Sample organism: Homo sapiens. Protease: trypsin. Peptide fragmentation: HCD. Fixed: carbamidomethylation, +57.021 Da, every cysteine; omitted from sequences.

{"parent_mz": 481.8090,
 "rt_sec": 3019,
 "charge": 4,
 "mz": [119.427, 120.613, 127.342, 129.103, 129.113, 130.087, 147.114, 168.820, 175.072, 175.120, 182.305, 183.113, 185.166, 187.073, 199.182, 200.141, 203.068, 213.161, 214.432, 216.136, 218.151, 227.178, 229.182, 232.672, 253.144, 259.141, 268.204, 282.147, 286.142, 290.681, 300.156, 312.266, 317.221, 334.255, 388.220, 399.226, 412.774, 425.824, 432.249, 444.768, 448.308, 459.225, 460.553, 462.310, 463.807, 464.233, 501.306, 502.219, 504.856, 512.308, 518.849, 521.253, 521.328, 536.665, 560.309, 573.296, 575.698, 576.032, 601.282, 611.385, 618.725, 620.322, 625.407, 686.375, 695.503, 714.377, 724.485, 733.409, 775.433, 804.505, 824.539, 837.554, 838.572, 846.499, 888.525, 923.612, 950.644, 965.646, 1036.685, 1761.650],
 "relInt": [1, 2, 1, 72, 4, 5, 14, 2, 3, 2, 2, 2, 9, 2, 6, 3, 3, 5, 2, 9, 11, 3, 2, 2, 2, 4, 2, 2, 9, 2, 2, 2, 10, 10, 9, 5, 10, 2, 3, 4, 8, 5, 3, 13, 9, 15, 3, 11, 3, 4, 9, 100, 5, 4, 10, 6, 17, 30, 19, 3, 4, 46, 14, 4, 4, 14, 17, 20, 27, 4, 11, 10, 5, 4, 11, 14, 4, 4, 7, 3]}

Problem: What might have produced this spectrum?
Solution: AKLRLLEVLISKQDVAK
Reliability: 99%

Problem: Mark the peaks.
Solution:
129.103 y1-H2O
130.087 y1-NH3
147.114 y1
183.113 b2-NH3
200.141 b2
218.151 y2
286.142 int DVA
317.221 y3
388.220 y7(2+)
412.774 b7(2+)
432.249 y4
444.768 y8(2+)
459.225 int SKQD
462.310 b8(2+)
501.306 y9(2+)
518.849 b9(2+)
536.665 b14(3+)
560.309 y5
575.698 y15(3+)
576.032 y15(3+) iso1
695.503 b6
775.433 y7
804.505 b14(2+)
824.539 b7
888.525 y8
923.612 b8
1036.685 b9

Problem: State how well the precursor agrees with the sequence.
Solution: Theoretical m/z = 481.8043, thus error = +9.8 ppm.

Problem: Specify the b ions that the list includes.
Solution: b2, b6, b7, b8, b9 and b14.

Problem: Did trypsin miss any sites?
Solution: The chain stayed uncut after K2, R4 and K12, which makes 3.

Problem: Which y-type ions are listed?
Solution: y1, y2, y3, y4, y5, y7, y8, y9 and y15.